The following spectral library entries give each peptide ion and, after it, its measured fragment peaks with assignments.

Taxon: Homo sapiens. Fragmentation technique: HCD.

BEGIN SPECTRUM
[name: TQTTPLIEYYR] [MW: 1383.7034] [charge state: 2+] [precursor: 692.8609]
101.072=7.2 <Imm-Q>, 110.072=10.4, 119.082=50.8, 120.081=21.9, 129.103=18.3,
130.066=7.9, 130.087=13.9, 136.076=20.1 <Imm-Y>, 147.113=20.2, 157.097=5.8,
157.134=8.5, 159.077=9.3, 169.098=8.7, 169.134=8.0, 171.113=6.5 <internal TP-CO>,
171.149=6.7, 173.129=15.7, 175.120=32.7 <y1>, 183.150=11.4 <internal PL-CO>, 185.093=19.5,
185.165=9.0, 187.145=7.2, 189.070=6.0, 191.103=6.9, 195.077=25.0,
197.129=6.3, 199.109=8.9 <internal TP>, 199.181=20.0 <internal LI-CO>, 201.124=7.8, 211.145=11.7 <internal PL>,
212.104=15.0 <b2-H2O>, 213.087=12.2 <b2-NH3>, 213.161=6.1, 215.140=7.1, 226.120=6.1,
227.175=16.4 <internal LI>, 230.114=79.7 <b2>, 242.151=9.7, 249.124=5.5, 272.172=5.8,
296.125=6.1, 302.157=7.6, 310.177=7.0, 313.151=15.2 <b3-H2O>, 331.162=11.1 <b3>,
379.200=10.7, 396.189=7.5, 414.199=16.4 <b4-H2O>, 430.243=5.5, 477.262=10.4 <y7²⁺>,
501.248=14.5 <y3>, 517.271=6.7, 630.286=15.2 <y4>, 631.299=6.2, 743.376=12.8 <y5>,
744.370=6.5, 856.452=7.4 <y6>, 880.392=15.2, 922.487=5.7, 934.495=6.2,
953.510=100.0 <y7>, 1054.555=17.1 <y8>, 1155.607=48.2 <y9>, 1157.590=5.8
END SPECTRUM
Confidence: high, 99%